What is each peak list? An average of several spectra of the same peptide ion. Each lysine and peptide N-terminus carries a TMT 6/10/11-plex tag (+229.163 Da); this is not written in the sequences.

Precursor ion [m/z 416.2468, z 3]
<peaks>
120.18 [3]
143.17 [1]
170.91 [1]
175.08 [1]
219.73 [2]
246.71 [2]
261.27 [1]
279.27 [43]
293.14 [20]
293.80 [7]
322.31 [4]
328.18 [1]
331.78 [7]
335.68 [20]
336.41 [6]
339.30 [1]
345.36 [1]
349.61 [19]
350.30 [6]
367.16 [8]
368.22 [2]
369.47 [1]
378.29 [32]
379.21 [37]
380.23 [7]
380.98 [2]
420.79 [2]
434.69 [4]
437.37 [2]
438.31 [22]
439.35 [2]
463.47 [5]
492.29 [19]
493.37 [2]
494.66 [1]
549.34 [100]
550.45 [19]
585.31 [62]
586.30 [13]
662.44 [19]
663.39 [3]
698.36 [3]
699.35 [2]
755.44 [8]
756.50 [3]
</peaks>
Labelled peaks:
- y(2) +FR, 322.31
- y(3) +G, 379.21
- y(4) +L, 492.29
- y(5) +G, 549.34
- y(6) +I, 662.44
- y(6)++, 331.78
- b(1) +H, 367.16
- b(2) +A, 438.31
- b(3) +F, 585.31
- b(3)++, 293.14
- b(4) +I, 698.36
- b(4)++, 349.61
- b(5) +G, 755.44
- b(5)++, 378.29
- b(6)++ +L, 434.69
- b(7)++ +G, 463.47
- immonium F, 120.18
- b(1) iso1, 368.22
- y(3) iso1, 380.23
- b(2) iso1, 439.35
- y(4) iso1, 493.37
- y(5) iso1, 550.45
- b(3) iso1, 586.30
- y(6) iso1, 663.39
- b(5) iso1, 756.50
Proposed peptide: HAFIGLGFR
Conf.: secure, 99%
PTMs: only the fixed ones
Bond coverage: 7 of 8
Order not fixed by the main ion series: F8-R9

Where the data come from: Organism of origin: Zea mays. MS/MS fragmentation: CID. Fragment masses are of low resolution, good to about 0.5 m/z.